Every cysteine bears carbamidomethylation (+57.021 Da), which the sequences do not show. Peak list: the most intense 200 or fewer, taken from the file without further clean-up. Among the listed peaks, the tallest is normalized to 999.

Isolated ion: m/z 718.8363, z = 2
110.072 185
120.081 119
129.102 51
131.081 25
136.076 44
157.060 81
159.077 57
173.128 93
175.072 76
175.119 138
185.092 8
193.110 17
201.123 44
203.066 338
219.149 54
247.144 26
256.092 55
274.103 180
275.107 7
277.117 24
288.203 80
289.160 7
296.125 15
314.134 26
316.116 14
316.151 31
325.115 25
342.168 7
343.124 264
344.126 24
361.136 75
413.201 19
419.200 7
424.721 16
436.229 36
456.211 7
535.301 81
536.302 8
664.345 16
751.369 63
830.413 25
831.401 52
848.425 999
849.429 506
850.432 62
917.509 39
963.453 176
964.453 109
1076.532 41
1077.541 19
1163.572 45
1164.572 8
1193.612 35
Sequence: SDASIDPSEVFNR
Certainty: almost certain
PTMs: none | Molecular formula: C60H93N17O24 | Theoretical neutral mass: 1435.6579 Da | Error: +0.1 ppm | Bonds covered: 11 of 12 | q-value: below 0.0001
Fragment matches: 120.081: F immonium, 131.081: int(AS-28), 159.077: int(AS), 173.128: int(SI-28), 175.072: a2, 175.119: y1, 185.092: int(PS), 201.123: int(SI), 203.066: b2, 219.149: int(VF-28), 247.144: int(VF), 256.092: b3-18, 274.103: b3, 275.107: b3 M+1, 289.160: y2, 296.125: int(PSE-18), 314.134: int(PSE), 316.151: int(SID), 343.124: b4-18, 344.126: b4-18 M+1, 361.136: b4, 413.201: int(SIDP), 419.200: y3-17, 424.721: y7^2+, 436.229: y3, 456.211: b5-18, 535.301: y4, 536.302: y4 M+1, 664.345: y5, 751.369: y6, 830.413: y7-18, 831.401: y7-17, 848.425: y7, 849.429: y7 M+1, 850.432: y7 M+2, 963.453: y8, 964.453: y8 M+1, 1076.532: y9, 1077.541: y9 M+1, 1163.572: y10, 1164.572: y10 M+1

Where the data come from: This one is from Arabidopsis thaliana. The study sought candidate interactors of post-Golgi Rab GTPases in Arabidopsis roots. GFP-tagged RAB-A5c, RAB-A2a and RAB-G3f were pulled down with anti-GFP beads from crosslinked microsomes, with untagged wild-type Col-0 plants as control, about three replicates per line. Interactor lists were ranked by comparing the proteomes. Sample details: strain: Col-0; material: roots; treatment: naphthyl acetic acid; dose: 5 µM; time: 3 days after treatment (17 days growth); medium: 0.3x Murashige and Skoog, 1% sucrose, liquid; extract: anti-GFP co-immunoprecipitation of crosslinked microsomes. Digestion: trypsin. MS instrument: Q Exactive.